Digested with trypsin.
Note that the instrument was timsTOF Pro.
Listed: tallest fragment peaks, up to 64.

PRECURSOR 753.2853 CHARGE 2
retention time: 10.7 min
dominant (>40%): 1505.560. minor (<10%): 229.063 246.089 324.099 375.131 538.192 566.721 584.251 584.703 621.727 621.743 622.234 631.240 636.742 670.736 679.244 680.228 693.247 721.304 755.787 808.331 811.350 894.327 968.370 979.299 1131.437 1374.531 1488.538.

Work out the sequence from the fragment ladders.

Precursor record: m/z 753.2853 | charge 2+ | neutral mass 1504.556 Da.

The y ladder begins at 19.018 (water plus a proton) and is read from the C-terminus:
y ion 584.251: +565.233 = an unread stretch
y ion 721.304: +137.053 = H
y ion 808.331: +87.027 = S
y ion 968.370: +160.039 = C(+57.02)
y ion 1131.437: +163.067 = Y
y ion 1374.531: +243.094 = a gap that could be D + Q, or E + N, or G + W
Between the last y ion and the whole peptide (MH+): 131.03 = M

Series: b; read from: N-terminus; start: a proton (1.007):
b2 246.089: +245.082 = a gap that could be M + N
b3 375.131: +129.042 = E
b4 538.192: +163.061 = Y

Given the precursor mass, the b ion at 246.089 and the y ion at 1374.531 break bonds that are 114.05 apart: N

Together the steps give MNEYC[Carbamidomethyl]SH<565.233>, with each open stretch written as its mass.

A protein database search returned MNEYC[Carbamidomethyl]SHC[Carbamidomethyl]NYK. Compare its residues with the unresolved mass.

C[Carbamidomethyl]NYK weighs 565.232, for the gap of 565.233.
Whole peptide: calculated 1504.553 Da, measured 1504.556.

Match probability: 99%
Fragment ions: [(229.063, "b(2)-NH3"), (246.089, "b(2)"), (375.131, "b(3)"), (538.192, "b(4)"), (584.251, "y(4)"), (621.743, "y(9)-H2O++"), (622.234, "y(9)-NH3++"), (679.244, "y(10)-NH3++"), (680.228, "b(10)++"), (721.304, "y(5)"), (808.331, "y(6)"), (968.370, "y(7)"), (1131.437, "y(8)"), (1374.531, "y(10)"), (1505.560, "parent")]